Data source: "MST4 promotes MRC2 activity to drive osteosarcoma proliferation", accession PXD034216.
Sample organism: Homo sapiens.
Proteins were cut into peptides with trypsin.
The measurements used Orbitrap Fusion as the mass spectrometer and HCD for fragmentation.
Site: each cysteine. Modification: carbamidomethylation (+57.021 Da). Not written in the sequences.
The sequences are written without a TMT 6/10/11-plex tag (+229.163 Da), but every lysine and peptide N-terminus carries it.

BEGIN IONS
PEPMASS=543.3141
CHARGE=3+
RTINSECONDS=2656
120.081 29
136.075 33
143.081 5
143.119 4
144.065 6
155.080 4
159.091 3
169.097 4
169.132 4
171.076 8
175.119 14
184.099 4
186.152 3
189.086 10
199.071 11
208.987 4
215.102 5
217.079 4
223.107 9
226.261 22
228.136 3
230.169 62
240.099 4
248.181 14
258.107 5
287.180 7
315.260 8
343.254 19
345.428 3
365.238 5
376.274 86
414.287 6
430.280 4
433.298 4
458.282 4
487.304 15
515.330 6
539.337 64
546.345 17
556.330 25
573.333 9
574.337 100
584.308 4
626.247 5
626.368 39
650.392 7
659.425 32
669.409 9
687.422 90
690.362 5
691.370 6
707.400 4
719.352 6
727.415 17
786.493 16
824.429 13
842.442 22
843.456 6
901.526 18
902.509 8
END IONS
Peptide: ISGSLVDTSYK 99%
Mods: only the fixed ones
Precursor error: -1.8 ppm
Matched intensity: 74%
Backbone bonds with an ion: 10 of 10
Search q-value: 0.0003
From protein: Nucleoporin NDC1 (NDC1, Q9BTX1)
Protein positions: 618-628
Ions assigned:
imm Y	136.08
int TS-H2O	171.08
int TS	189.09
int DT-H2O	199.07
int VD	215.10
int DT	217.08
intact tag	230.17
a1+	315.26
b1+	343.25
y1+	376.27
b2+	430.28
b3+	487.30
y2+	539.34
a4+	546.35
b4-H2O+	556.33
b4+	574.34
y3+	626.37
a5+	659.43
b5-H2O+	669.41
b5+	687.42
y4+	727.42
b6+	786.49
y5-H2O+	824.43
y5+	842.44